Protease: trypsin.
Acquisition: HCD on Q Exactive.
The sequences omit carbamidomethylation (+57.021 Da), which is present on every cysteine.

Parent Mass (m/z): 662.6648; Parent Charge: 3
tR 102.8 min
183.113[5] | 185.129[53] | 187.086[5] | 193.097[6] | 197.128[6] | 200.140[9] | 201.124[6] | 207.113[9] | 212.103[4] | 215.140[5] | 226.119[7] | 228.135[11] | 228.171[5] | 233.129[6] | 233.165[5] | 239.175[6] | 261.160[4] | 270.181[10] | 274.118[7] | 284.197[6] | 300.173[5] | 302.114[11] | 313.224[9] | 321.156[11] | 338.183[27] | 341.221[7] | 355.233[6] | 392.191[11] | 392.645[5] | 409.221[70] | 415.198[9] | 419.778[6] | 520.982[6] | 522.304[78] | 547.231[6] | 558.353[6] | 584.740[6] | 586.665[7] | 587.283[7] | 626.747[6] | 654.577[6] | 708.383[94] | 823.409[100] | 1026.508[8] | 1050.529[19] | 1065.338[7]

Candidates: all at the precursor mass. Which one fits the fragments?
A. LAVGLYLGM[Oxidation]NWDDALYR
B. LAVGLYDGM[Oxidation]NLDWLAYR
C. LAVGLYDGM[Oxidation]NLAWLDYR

B fits best. The number of matched b and y ions is 5 for A, 9 for B and 6 for C.

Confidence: high, 99%
Labelled peaks:
185.129  b2
200.140  internal NL-CO
228.135  internal NL
270.181  internal VGL
274.118  internal DW-CO
284.197  b3
300.173  internal WL
302.114  internal DW
313.224  a4
321.156  y2-NH3
338.183  y2
341.221  b4
392.191  y3-NH3
409.221  y3
415.198  internal LDW
522.304  y4
708.383  y5
823.409  y6
1050.529  y8